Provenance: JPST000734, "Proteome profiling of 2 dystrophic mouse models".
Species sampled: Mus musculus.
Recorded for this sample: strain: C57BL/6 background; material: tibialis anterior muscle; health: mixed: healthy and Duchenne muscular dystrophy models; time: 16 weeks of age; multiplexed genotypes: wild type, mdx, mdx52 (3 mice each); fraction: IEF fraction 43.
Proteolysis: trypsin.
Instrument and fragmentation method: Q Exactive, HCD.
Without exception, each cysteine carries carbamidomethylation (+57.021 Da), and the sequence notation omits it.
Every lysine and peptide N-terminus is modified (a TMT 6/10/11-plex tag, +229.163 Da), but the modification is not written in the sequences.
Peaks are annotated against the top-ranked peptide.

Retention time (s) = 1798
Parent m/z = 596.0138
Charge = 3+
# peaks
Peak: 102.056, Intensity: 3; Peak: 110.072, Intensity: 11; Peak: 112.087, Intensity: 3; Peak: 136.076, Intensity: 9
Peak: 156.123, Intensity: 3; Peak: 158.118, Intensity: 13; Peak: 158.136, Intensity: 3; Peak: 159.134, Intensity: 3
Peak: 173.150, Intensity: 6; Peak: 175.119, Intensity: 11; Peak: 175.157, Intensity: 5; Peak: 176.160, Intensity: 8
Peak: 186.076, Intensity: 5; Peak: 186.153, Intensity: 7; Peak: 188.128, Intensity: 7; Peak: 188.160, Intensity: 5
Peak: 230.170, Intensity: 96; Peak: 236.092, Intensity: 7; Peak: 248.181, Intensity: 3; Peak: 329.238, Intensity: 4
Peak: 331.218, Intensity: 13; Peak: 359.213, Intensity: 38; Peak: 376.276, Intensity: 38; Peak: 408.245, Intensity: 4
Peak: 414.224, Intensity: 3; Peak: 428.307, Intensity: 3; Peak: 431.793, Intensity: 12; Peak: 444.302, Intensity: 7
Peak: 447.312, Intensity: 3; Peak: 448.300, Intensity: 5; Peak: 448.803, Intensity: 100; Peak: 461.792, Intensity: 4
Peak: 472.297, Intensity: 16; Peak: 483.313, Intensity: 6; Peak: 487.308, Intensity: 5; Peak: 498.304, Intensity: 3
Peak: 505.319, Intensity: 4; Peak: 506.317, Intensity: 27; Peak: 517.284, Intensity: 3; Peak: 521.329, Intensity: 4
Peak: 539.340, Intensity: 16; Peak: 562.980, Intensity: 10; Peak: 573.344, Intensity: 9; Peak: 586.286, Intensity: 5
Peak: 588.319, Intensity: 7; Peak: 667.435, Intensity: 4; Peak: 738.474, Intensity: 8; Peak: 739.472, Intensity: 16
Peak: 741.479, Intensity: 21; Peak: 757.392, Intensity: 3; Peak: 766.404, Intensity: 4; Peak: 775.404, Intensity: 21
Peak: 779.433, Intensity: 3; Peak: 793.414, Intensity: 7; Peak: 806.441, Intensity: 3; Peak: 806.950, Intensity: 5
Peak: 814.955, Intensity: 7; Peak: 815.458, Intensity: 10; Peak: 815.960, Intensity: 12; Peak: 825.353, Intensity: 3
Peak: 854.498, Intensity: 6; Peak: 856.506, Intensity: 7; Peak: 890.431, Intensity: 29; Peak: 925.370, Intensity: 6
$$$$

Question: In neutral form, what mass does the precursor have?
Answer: 1785.020 Da [(m/z − 1.00728) × 3].

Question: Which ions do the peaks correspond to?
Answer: 376.276: y1 +K; 539.340: y2 +Y; 448.803: y3 2+ +K; 506.317: y4 2+ +N(deam); 359.213: b1 +E; 472.297: b2 +L; 573.344: b3 +T; 775.404: b5 +SD; 890.431: b6 +N(deam); 521.329: y2-H2O; 757.392: b5-H2O; 331.218: a1; 444.302: a2; 588.319: int(DN(deam)K); 102.056: imm E; 136.076: imm Y; 230.170: whole tag

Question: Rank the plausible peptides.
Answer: ELTSDN(deam)KYK
Match probability: 0.99

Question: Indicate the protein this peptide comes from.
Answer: Titin (Ttn, A2ASS6), residues 8513 to 8521.

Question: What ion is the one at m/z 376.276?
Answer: m/z 376.276 represents y1, namely the last residue (K), charge 1+.

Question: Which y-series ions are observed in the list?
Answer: y1, y2, y3 and y4.

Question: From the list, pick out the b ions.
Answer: b1, b2, b3, b5 and b6.